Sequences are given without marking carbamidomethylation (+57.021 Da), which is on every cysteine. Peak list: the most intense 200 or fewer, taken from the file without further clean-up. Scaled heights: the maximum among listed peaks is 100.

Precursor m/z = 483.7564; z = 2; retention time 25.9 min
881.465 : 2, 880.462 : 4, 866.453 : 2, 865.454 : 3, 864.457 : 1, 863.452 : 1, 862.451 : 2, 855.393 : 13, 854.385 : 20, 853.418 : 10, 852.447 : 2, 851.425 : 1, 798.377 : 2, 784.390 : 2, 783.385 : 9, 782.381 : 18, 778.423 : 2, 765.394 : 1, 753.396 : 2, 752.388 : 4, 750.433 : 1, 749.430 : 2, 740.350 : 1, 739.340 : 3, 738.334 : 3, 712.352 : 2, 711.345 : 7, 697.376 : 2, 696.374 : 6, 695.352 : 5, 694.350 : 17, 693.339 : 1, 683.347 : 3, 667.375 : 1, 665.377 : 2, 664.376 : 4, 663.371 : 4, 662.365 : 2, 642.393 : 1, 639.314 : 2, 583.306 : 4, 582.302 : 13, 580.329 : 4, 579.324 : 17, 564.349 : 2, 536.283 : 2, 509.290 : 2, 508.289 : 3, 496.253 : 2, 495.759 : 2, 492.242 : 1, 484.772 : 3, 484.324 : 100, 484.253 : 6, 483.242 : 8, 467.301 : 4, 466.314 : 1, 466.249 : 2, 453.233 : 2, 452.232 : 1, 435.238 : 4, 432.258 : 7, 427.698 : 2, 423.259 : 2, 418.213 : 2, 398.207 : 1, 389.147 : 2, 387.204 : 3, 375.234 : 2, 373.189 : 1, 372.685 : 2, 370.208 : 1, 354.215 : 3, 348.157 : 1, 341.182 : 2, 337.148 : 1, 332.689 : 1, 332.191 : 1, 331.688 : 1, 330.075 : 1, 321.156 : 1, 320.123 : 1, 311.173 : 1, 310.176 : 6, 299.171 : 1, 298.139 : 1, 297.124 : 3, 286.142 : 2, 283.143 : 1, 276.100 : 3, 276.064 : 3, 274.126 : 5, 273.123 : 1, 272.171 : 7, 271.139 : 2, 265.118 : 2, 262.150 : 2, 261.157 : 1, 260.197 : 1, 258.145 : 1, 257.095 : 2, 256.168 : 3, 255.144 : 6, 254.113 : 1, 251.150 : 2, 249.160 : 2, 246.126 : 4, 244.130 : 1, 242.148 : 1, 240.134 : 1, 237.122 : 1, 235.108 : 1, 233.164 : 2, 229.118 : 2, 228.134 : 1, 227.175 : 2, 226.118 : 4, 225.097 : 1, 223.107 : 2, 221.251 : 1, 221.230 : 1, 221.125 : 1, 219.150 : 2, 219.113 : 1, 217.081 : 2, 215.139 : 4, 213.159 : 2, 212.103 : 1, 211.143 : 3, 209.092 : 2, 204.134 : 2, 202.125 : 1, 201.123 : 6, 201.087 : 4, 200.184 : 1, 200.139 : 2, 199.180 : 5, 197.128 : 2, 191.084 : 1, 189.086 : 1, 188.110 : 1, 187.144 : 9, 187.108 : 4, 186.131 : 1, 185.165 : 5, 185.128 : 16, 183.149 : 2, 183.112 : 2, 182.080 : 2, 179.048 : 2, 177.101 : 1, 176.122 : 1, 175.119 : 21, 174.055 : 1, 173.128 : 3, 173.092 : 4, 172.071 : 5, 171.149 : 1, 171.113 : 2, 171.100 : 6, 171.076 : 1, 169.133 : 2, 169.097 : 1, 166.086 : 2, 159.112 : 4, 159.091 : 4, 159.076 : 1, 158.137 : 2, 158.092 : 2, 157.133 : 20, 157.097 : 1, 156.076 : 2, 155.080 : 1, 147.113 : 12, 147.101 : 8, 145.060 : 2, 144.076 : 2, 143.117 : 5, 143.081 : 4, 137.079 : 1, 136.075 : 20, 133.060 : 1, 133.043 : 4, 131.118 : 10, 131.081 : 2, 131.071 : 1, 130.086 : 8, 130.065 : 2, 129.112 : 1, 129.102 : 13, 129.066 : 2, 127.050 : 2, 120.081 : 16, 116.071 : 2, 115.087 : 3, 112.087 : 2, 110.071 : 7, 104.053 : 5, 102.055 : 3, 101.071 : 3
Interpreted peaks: E immonium (102.055) | R-NH3 immonium (112.087) | F immonium (120.081) | R immonium (129.112) | Y immonium (136.075) | Y immonium 13C (137.079) | a2 (157.133) | y1-NH3 (158.092) | a2 13C (158.137) | y1 (175.119) | y1 13C (176.122) | b2 (185.128) | b2 13C (186.131) | y2-NH3 (255.144) | b3 (256.168) | y2 (272.171) | y4-NH3^2+ (283.143) | int. AEF (348.157) | y3 (435.238) | y4 (582.302) | y4 13C (583.306) | y5-H2O (693.339) | y5 (711.345) | y5 13C (712.352) | y6 (782.381) | y6 13C (783.385) | y6 13C2 (784.390) | y7 (853.418)
Assignment: LAAEFYPR (very high)
Intensity explained: 24%
Observed mass: 965.498 Da
Stretches of unproven order: none

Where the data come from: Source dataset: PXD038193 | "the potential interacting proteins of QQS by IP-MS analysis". Sample organism: Arabidopsis thaliana. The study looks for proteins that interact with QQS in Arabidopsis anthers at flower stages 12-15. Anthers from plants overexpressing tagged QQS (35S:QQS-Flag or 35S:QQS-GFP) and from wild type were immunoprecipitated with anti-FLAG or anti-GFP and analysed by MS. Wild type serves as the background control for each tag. Experimental condition: material: anthers; time: flower stage 12-15; genotype: QQS overexpression (35S:QQS-GFP); extract: anti-GFP immunoprecipitation. The protein sample was treated with trypsin for digestion. For these measurements the instrument was LTQ and fragmentation was done by HCD.